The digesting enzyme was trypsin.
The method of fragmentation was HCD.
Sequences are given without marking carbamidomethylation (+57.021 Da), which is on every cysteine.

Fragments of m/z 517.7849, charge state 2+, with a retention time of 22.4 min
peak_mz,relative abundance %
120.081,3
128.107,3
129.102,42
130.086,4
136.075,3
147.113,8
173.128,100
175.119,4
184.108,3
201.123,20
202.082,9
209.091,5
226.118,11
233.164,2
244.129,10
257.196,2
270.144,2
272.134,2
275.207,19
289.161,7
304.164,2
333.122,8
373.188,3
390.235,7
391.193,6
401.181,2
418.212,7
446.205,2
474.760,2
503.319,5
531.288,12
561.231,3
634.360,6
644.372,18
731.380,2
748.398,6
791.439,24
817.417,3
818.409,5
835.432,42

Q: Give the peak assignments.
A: imm(F) 120.081 | y1 175.119 | b2-18 226.118 | b2 244.129 | y2-17 272.134 | y2 289.161 | b3-18 373.188 | b3 391.193 | y3-17 401.181 | y4 531.288 | y5 644.372 | y6 791.439

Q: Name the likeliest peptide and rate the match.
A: DKFIIENR
Conf.: 0.99
Could also be: nothing close